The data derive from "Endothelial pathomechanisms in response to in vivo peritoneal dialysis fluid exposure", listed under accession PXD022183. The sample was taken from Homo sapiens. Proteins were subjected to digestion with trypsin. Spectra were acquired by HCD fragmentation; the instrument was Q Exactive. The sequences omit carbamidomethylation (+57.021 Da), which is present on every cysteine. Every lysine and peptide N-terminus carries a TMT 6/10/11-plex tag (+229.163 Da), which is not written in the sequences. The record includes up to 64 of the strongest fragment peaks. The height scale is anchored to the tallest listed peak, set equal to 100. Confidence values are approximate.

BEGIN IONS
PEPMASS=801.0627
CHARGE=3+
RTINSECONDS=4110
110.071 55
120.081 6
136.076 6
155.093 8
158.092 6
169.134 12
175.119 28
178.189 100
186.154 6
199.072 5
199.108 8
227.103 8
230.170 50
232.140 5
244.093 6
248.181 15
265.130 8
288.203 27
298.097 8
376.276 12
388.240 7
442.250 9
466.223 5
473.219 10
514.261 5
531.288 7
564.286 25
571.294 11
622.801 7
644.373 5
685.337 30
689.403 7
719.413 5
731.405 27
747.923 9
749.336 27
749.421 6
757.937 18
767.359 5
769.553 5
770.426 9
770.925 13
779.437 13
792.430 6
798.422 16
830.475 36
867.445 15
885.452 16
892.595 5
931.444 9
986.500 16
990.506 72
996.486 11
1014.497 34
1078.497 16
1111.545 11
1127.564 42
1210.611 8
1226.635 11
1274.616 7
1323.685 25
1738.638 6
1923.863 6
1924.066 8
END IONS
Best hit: M[+15.9949]EENLSEPVHCVSLNEIR
Estimated confidence: 99%
Calculated monoisotopic mass: 2400.1616 Da
Cleavages seen: 11 of 17
Source protein: Spectrin alpha chain, erythrocytic 1 (SPTA1, P02549)
Position in protein: 2062-2079
Organism: Homo sapiens
Explained peaks:
- Imm-H, 110.071
- y1-NH3, 158.092
- y1, 175.119
- internal EP-CO, 199.108
- internal EP, 227.103
- intact tag, 230.170
- internal EN, 244.093
- y2, 288.203
- internal HC, 298.097
- b2-CH4SO, 442.250
- y4-NH3, 514.261
- y4, 531.288
- y9++, 564.286
- b3-CH4SO, 571.294
- y5, 644.373
- b4-CH4SO, 685.337
- y6, 731.405
- b4, 749.336
- b5-CH4SO, 798.422
- y7, 830.475
- b6-CH4SO, 885.452
- b6-H2O, 931.444
- y8, 990.506
- b7-CH4SO, 1014.497
- b7, 1078.497
- b8-CH4SO, 1111.545
- y9, 1127.564
- b9-CH4SO, 1210.611
- y10, 1226.635
- b9, 1274.616
- y11, 1323.685